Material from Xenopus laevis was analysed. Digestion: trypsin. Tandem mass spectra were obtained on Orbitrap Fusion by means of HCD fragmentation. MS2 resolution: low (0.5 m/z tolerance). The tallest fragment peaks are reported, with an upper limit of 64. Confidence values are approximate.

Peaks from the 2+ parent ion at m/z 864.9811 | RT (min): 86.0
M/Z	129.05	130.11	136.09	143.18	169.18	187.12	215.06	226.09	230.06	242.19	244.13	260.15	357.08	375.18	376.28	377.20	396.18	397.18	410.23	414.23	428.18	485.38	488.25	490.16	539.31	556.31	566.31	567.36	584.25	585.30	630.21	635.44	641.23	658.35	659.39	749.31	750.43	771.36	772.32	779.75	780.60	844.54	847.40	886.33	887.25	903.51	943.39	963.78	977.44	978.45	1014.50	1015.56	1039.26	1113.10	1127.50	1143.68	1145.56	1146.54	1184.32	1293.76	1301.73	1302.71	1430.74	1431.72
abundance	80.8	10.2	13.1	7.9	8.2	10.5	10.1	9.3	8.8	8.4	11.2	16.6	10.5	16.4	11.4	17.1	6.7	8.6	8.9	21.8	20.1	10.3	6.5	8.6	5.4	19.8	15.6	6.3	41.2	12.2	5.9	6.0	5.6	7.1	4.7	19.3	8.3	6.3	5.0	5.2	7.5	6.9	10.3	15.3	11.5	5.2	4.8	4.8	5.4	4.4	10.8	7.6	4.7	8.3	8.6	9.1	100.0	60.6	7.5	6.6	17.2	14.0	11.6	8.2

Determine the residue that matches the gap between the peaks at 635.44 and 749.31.
Delta = 113.87; match: asparagine (N) (residue mass 114.04).

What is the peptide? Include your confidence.
GLKEGVPALDNFLDKL
Match confidence: 0.99

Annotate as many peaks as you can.
143.18	a2
242.19	y2-H2O
260.15	y2
357.08	y3-H2O
375.18	y3
410.23	b4-H2O
428.18	b4
485.38	b5
488.25	y4
556.31	a6
566.31	b6-H2O
584.25	b6
585.30	b6 isotope
635.44	y5
749.31	y6
750.43	y6 isotope
779.75	y14 2+
847.40	y7-NH3 or b9-H2O
977.44	y8
1127.50	y10-H2O
1145.56	y10
1146.54	y10 isotope
1301.73	y12
1302.71	y12 isotope
1430.74	y13
1431.72	y13 isotope